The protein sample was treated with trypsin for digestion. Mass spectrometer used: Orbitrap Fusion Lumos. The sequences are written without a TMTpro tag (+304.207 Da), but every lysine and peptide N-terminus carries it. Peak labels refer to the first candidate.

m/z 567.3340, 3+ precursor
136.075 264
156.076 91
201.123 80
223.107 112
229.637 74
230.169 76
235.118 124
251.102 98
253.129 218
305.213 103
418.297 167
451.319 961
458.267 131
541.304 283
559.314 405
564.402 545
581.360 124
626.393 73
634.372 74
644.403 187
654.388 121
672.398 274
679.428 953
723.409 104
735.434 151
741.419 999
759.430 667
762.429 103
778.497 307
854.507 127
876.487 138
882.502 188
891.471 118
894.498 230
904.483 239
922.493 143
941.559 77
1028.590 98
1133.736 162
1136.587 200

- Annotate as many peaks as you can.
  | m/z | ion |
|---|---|
| 451.32 | y1 |
| 564.40 | y2 |
| 679.43 | y3 |
| 778.50 | y4 |
| 941.56 | y5 |
| 1028.59 | y6 |
| 458.27 | b1 |
| 229.64 | b1^2+ |
| 559.31 | b2 |
| 672.40 | b3 |
| 759.43 | b4 |
| 922.49 | b5 |
| 1136.59 | b7 |
| 541.30 | b2-H2O |
| 654.39 | b3-H2O |
| 741.42 | b4-H2O |
| 904.48 | b5-H2O |
| 644.40 | a3 |
| 894.50 | a5 |
| 201.12 | internal LS |
| 223.11 | internal SY-CO |
| 251.10 | internal SY |
| 136.08 | Y immonium |
| 305.21 | whole tag |

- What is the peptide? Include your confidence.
  H(ox)TLSYVDIK (probable, 90%)

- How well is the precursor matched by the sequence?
  The calculated m/z is 567.3340, so the error is 0.0 ppm.

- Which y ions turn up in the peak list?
  y1, y2, y3, y4, y5 and y6.

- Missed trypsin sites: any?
  No missed sites.